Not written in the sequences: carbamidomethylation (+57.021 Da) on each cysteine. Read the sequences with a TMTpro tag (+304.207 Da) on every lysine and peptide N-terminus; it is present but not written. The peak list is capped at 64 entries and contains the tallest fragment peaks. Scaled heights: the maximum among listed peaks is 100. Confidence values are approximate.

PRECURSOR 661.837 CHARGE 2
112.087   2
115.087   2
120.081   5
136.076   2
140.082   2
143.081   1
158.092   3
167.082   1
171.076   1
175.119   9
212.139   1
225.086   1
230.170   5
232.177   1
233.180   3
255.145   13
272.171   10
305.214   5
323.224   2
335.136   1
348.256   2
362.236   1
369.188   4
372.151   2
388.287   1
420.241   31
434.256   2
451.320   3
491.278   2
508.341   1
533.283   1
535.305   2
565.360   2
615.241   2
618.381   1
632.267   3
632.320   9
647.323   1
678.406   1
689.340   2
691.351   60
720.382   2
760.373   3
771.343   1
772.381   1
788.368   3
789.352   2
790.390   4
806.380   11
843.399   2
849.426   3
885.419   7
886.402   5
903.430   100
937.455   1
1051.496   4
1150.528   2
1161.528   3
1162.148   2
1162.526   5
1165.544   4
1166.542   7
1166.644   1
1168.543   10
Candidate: DPN(deam)GTFNPR - 99%
Modified residues: deamidation on N3
Elemental formula: C51[13C]7H88N14[15N]2O19
Calculated monoisotopic mass: 1321.6587 Da
Matched intensity: 76%
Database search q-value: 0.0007
Protein: 1-phosphatidylinositol 4,5-bisphosphate phosphodiesterase delta-1 (PLCD1, P51178)
Location: 610-618
Protein's organism: Homo sapiens
Observed mass: 1321.659 Da
Assigned peaks:
112.087   2 = immonium R-NH3
115.087   2 = ?
120.081   5 = immonium F
136.076   2 = ?
140.082   2 = ?
143.081   1 = ?
158.092   3 = y1-NH3
167.082   1 = ?
171.076   1 = ?
175.119   9 = y1
212.139   1 = ?
225.086   1 = ?
230.170   5 = ?
232.177   1 = ?
233.180   3 = ?
255.145   13 = y2-NH3
272.171   10 = y2
305.214   5 = cleaved tag
323.224   2 = ?
335.136   1 = ?
348.256   2 = ?
362.236   1 = ?
369.188   4 = y3-NH3
372.151   2 = ?
388.287   1 = ?
420.241   31 = b1
434.256   2 = ?
451.320   3 = ?
491.278   2 = ?
508.341   1 = ?
533.283   1 = y4
535.305   2 = ?
565.360   2 = ?
615.241   2 = ?
618.381   1 = ?
632.267   3 = internal PN(deam)GTFN
632.320   9 = b3
647.323   1 = ?
678.406   1 = ?
689.340   2 = b4
691.351   60 = y6
720.382   2 = ?
760.373   3 = ?
771.343   1 = ?
772.381   1 = b5-H2O
788.368   3 = y7-H2O
789.352   2 = y7-NH3
790.390   4 = b5
806.380   11 = y7
843.399   2 = ?
849.426   3 = ?
885.419   7 = y8-H2O
886.402   5 = y8-NH3
903.430   100 = y8
937.455   1 = b6
1051.496   4 = b7
1150.528   2 = ?
1161.528   3 = ?
1162.148   2 = ?
1162.526   5 = ?
1165.544   4 = ?
1166.542   7 = ?
1166.644   1 = ?
1168.543   10 = ?

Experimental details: Taxonomy: Homo sapiens. Digestion protease: trypsin. Spectra were recorded on Orbitrap Exploris 480 using HCD fragmentation.